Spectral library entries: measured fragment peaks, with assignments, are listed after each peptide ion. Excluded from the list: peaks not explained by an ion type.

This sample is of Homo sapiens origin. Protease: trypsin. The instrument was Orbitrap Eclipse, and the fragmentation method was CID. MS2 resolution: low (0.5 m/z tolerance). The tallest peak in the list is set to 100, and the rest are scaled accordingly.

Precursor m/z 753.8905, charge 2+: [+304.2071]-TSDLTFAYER
406.27: 9 b1
450.18: 11 y7++ or y3-NH3
467.30: 5 y3
493.20: 5 b2
538.24: 7 y4
608.35: 70 b3
685.51: 5 y5
721.46: 6 b4
744.86: 23 prec-H2O++
804.44: 13 b5-H2O
822.53: 14 b5
899.52: 100 y7
900.44: 6 y7 iso1
951.52: 6 b6-H2O
969.60: 11 b6
1014.53: 10 y8
1040.57: 19 b7
1101.55: 29 y9
1203.60: 14 b8
1332.74: 30 b9
Estimated confidence: 99%

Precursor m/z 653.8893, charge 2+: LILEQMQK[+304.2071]
227.21: 11 b2
340.24: 8 b3
419.73: 10 y4++
441.30: 7 a4
451.36: 100 y1
469.31: 20 b4
484.29: 17 y5++
540.80: 68 y6++
562.41: 17 y2-NH3
579.43: 100 y2
580.26: 10 y2 iso1
588.61: 7 y7-H2O++
597.36: 33 b5
644.87: 10 prec-H2O++
710.45: 81 y3
711.34: 11 y3 iso1
728.42: 48 b6
821.50: 5 y4-NH3
838.52: 47 y4
856.50: 31 b7
967.56: 24 y5
1080.60: 9 y6
Estimated confidence: 99%